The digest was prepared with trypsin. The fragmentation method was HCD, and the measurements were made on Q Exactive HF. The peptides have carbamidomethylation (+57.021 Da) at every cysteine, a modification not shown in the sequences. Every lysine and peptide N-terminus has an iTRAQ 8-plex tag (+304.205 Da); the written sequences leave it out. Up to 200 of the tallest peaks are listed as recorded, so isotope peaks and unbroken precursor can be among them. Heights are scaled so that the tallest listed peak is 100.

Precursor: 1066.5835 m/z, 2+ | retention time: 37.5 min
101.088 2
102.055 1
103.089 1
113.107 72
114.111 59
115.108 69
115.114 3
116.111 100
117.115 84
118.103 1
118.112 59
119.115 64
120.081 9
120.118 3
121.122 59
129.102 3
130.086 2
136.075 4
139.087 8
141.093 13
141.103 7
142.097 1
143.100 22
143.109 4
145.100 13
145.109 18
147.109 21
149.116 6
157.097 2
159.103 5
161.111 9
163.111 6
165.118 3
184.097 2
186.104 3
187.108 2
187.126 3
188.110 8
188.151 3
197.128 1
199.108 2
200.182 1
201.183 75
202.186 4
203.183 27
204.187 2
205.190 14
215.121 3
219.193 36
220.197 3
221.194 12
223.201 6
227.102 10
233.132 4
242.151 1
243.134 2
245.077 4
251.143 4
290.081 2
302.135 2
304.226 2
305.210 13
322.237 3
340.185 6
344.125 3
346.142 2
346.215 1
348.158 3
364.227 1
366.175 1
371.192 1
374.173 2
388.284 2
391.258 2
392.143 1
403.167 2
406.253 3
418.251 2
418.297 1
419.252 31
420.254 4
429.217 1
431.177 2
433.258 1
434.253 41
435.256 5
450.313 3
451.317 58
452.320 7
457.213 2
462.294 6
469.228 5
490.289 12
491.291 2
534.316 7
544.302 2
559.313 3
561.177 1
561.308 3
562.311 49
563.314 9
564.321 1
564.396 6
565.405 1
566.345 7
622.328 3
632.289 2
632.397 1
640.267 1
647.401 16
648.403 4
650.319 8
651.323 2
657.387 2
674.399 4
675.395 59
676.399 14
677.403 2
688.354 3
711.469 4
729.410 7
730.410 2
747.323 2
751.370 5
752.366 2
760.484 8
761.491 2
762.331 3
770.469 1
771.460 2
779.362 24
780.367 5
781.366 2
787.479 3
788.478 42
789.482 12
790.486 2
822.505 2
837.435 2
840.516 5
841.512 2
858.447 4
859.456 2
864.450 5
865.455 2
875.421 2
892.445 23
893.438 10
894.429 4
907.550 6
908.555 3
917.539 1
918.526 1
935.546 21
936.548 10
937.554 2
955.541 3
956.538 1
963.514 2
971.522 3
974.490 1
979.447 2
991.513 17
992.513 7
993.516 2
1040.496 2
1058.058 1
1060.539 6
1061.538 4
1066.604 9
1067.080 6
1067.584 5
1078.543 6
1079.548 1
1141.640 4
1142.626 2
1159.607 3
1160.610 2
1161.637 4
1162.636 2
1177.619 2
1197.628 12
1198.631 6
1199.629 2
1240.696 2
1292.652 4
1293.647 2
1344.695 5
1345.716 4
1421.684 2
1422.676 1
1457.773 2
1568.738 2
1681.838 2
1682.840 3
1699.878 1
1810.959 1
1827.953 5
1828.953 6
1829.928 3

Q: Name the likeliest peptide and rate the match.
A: NACELVSVDEFLK (0.90)

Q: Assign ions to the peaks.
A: 116.111 [tag reporter], 117.115 [tag reporter], 113.107 [tag reporter], 115.108 [tag reporter], 119.115 [tag reporter], 121.122 [tag reporter], 118.112 [tag reporter], 114.111 [tag reporter], 451.317 [y1], 562.311 [y7-H2O++], 419.252 [b1], 779.362 [b4], 892.445 [b5], 991.513 [b6], 305.210 [tag ion], 490.289 [b2], 650.319 [b3], 452.320 [y1 isotope], 992.513 [b6 isotope], 1060.539 [b7-H2O], 1078.543 [b7], 564.396 [y2], 462.294 [a2], 780.367 [b4 isotope], 751.370 [a4], 864.450 [a5], 840.516 [y4], 1292.652 [b9], 1141.640 [y7], 711.469 [y3], 1061.538 [b7-H2O isotope], 420.254 [b1 isotope], 955.541 [y5], 1159.607 [b8-H2O], 120.118 [tag reporter], 115.114 [tag reporter], 762.331 [b4-NH3], 622.328 [a3], 1682.840 [b12 isotope], 963.514 [a6], 1293.647 [b9 isotope], 651.323 [b3 isotope], 1421.684 [b10], 391.258 [a1], 302.135 [int. SVD], 875.421 [b5-NH3], 865.455 [a5 isotope], 1240.696 [y8], 841.512 [y4 isotope], 1681.838 [b12], 1177.619 [b8], 1568.738 [b11], 781.366 [b4 2nd isotope], 491.291 [b2 isotope], 1160.610 [b8-H2O isotope], 822.505 [y4-H2O], 993.516 [b6 2nd isotope], 431.177 [int. SVDE], 392.143 [int. DEF], 1079.548 [b7 isotope], 1058.058 [p-NH3++], 1422.676 [b10 isotope], 565.405 [y2 isotope], 974.490 [b6-NH3], 118.103 [tag reporter], 956.538 [y5 isotope], 102.055 [Imm-E]